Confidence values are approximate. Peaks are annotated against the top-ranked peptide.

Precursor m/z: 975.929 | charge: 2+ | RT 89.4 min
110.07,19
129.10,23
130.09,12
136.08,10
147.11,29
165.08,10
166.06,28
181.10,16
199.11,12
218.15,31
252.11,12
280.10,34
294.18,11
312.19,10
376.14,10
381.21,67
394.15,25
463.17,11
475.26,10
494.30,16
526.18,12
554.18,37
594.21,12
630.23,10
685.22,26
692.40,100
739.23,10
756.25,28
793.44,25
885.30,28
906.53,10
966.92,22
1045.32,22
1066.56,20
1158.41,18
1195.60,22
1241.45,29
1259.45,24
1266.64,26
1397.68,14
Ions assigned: Imm-H 110.07, y1-18 129.10, y1-17 130.09, Imm-Y 136.08, y1 147.11, b1 166.06, int(TP-18) 181.10, int(TP) 199.11, y2 218.15, a2 252.11, b2 280.10, int(LTP-18) 294.18, int(LTP) 312.19, b3-18 376.14, y3 381.21, b3 394.15, int(PTIY) 475.26, y4 494.30, a4 526.18, b4 554.18, b10^2 630.23, b5 685.22, y6 692.40, b6-17 739.23, b6 756.25, y7 793.44, b7 885.30, y8 906.53, prec-18^2 966.92, b8 1045.32, y9 1066.56, b9 1158.41, y10 1195.60, b10-18 1241.45, b10 1259.45, y11 1266.64, y12 1397.68
Putative peptide: (fo)-HNNC(cam)MAEC(cam)LTPTIYAK, probability 90%
PTMs: formylation on the N-terminus, carbamidomethylation on C4 and carbamidomethylation on C8 | Molecular formula: C81H127N23O27S3 | Theoretical neutral mass: 1949.8434 Da | Matched intensity: 96% | From protein: Creatine kinase S-type, mitochondrial (Ckmt2, Q6P8J7) | Position in protein: 60-75 | Species: Mus musculus | Residues the ladder does not order: P11-T12

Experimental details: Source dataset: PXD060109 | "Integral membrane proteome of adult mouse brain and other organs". Material from Mus musculus was analysed. Conditions of this sample: genotype: wild type; material: heart; extract: integral membrane fraction (carbonate-extracted); time: adult. Proteins were subjected to digestion with trypsin.